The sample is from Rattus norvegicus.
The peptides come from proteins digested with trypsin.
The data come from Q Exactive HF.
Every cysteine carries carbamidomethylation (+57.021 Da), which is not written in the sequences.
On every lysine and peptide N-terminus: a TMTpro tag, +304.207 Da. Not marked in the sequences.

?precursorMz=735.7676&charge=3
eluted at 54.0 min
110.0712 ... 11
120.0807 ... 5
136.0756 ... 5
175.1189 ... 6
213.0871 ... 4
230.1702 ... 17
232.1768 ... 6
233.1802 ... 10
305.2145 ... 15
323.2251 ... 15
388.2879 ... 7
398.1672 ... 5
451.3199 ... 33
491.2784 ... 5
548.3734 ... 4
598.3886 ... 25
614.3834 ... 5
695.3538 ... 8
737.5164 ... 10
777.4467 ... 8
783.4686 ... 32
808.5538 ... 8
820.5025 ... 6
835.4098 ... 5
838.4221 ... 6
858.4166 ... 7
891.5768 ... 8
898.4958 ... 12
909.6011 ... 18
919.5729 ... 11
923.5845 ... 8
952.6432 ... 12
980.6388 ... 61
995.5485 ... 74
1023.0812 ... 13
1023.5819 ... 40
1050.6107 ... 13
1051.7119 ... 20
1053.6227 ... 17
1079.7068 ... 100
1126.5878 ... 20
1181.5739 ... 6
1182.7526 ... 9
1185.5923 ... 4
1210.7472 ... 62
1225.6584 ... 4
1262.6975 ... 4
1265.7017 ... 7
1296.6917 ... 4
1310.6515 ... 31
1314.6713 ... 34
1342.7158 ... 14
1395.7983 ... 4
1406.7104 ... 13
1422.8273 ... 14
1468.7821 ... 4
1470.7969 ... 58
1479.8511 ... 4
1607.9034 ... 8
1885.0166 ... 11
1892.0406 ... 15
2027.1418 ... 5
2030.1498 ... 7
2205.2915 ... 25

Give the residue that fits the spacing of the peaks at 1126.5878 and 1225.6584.
They sit 99.0706 apart, and that matches valine (V) (residue mass 99.0684).

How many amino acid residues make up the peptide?
The peptide is 12 residues long.

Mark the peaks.
1079.7068 = b5, 995.5485 = y6, 1210.7472 = b6, 980.6388 = b4, 451.3199 = y1, 783.4686 = y4, 2205.2915 = precursor, 598.3886 = y2, 1051.7119 = a5, 1126.5878 = y7, 909.6011 = b3, 305.2145 = whole tag, 1422.8273 = b8, 898.4958 = y5, 952.6432 = a4, 737.5164 = b1, 1182.7526 = a6, 808.5538 = b2, 1607.9034 = b10, 398.1672 = internal PDGQ, 120.0807 = immonium F, 1296.6917 = y9, 1225.6584 = y8, 1479.8511 = b9, 213.0871 = internal PD, 1468.7821 = y11

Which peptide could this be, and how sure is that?
* KATAVMPDGQFK (0.99)

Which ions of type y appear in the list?
y1, y2, y4, y5, y6, y7, y8, y9 and y11.